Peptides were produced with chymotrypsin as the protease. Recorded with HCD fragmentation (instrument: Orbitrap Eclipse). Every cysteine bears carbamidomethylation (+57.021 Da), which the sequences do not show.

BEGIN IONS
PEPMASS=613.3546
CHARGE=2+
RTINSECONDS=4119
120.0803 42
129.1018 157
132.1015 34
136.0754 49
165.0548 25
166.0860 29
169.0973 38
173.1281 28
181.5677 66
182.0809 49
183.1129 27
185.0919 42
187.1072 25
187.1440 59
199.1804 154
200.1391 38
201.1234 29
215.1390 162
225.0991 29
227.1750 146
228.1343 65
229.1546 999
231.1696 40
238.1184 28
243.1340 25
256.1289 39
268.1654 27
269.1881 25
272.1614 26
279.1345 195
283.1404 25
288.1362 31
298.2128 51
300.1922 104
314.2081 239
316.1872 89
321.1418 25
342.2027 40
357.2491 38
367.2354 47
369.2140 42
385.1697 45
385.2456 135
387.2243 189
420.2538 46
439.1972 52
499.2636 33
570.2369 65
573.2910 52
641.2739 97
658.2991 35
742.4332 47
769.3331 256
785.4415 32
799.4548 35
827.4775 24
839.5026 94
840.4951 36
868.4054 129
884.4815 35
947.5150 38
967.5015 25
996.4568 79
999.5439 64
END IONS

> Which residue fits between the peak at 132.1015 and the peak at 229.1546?
They sit 97.0531 apart, and that matches proline (P) (residue mass 97.0528).

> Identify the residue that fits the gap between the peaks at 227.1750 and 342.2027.
The observed gap, 115.0277, agrees with the residue mass of aspartate (D), 115.0269.

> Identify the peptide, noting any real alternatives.
ILDVEKTPTPL
Confidence: 0.99

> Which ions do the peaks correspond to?
132.1015 is y1; 229.1546 is y2; 785.4415 is y7; 999.5439 is y9; 227.1750 is b2; 342.2027 is b3; 799.4548 is b7; 199.1804 is a2; 314.2081 is a3
Likely also present: SHDVMAQVQVL (2+), giving 225.0991 is b2; 231.1696 is y2; 570.2369 is b5; 641.2739 is b6; 769.3331 is b7; 996.4568 is b9